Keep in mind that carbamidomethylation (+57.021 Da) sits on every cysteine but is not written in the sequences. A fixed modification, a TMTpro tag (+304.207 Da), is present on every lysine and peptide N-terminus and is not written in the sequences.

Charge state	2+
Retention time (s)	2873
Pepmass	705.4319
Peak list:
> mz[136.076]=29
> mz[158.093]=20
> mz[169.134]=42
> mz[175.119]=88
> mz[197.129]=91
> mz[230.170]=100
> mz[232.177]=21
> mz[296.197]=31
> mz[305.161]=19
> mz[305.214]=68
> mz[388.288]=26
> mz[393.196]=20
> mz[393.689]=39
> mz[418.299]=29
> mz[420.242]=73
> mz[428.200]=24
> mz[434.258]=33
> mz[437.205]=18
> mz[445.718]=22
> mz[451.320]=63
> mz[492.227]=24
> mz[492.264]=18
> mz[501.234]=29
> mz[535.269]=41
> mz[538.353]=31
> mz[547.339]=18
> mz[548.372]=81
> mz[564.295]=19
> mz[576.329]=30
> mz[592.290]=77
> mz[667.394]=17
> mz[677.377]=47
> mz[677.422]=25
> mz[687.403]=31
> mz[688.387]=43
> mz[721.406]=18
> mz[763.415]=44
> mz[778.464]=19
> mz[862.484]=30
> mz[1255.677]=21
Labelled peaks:
- 305.214: intact tag
- 418.299: b1
- 451.320: y1
- 548.372: y2
- 763.415: b4
- 862.484: b5
ID: LSEEVPK
Confidence: 0.95
Mods: only the fixed ones; Elemental formula: C51[13C]14H110N10[15N]4O19; Precursor mass error: +4.9 ppm; Share of listed intensity explained: 21%; Bond coverage: 4 of 6; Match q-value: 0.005; Organism: Arabidopsis thaliana; Measured neutral mass: 1408.849 Da

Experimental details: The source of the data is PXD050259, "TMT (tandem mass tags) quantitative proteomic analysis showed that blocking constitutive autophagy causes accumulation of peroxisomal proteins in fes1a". Organism(s): Arabidopsis thaliana. Sample details: material: seedlings; medium: MS solid medium. Protease used: trypsin. Spectra were acquired by HCD fragmentation; the instrument was Q Exactive HF.